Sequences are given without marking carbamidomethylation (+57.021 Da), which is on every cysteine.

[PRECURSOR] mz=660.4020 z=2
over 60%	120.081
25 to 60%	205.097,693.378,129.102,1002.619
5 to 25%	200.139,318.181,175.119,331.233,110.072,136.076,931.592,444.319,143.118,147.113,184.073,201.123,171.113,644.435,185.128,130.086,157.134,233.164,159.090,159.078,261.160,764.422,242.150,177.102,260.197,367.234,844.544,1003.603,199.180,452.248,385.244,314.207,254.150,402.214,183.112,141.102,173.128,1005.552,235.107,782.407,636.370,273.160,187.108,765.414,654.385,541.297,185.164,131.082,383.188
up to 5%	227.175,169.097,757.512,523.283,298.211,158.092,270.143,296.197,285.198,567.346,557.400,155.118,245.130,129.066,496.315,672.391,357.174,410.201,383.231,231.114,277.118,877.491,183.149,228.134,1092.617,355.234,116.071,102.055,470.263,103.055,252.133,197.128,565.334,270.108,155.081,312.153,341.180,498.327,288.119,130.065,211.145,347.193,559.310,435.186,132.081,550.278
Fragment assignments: 147.113 y1; 260.197 y2; 331.233 y3; 444.319 y4; 557.400 y5; 644.435 y6; 757.512 y7; 844.544 y8; 931.592 y9; 1002.619 y10; 205.097 b2; 318.181 b3; 129.102 y1-H2O; 130.086 y1-NH3; 314.207 y3-NH3; 177.102 a2; 242.150 internal GIA; 298.211 internal LLA; 385.244 internal SLLA; 120.081 immonium F
What it could be: {"FGIASSLSLLALK": "99%"}
Molecular formula: C62H106N14O17
Calculated mass: 1318.7860 Da
Precursor error: +2.6 ppm
Share of listed intensity explained: 40%
Protein match: Glutathione S-transferase (gst-3, V5ILD3)
Location: 123-135
Organism: Neurospora crassa
Residues whose order the peaks leave open: F1-G2

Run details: Derived from Neurospora crassa. Recorded for this sample: strain: FGSC 2489; genotype: wild type; medium: Vogel's salts, pre-grown on 2% sucrose; treatment: glucomannodextrins; dose: 2 mM; time: 2 minute. The protease used was trypsin. Data were collected on Q Exactive.